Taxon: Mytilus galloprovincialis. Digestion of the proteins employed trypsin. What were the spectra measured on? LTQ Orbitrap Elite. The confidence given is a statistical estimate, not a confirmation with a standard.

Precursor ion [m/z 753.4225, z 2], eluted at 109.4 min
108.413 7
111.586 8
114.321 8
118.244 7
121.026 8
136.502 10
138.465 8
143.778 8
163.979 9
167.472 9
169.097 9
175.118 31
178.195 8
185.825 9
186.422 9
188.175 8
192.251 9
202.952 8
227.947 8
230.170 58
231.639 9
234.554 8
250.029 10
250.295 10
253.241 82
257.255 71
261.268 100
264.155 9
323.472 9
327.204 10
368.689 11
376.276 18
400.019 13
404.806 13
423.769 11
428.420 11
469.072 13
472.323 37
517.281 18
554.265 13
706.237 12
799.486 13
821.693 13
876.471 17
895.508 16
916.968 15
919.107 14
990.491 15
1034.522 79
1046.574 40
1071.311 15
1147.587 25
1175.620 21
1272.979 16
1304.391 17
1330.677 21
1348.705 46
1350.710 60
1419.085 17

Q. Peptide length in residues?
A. Number of residues: 12.

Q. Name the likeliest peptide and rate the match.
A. [TMT6plex]-TEGISTTDIIAR (0.99)

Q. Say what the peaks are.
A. 175.118 [y1], 472.323 [y4], 876.471 [y8], 1046.574 [y10], 1175.620 [y11], 517.281 [b3], 1034.522 [b8], 1147.587 [b9], 230.170 [tag ion]

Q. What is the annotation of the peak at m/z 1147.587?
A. m/z: 1147.587 | Ion: b9 | Description: the first 9 residues (TEGISTTDI), charge 1+

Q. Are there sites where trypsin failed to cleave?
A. There are none.

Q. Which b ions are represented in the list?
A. b3, b8 and b9.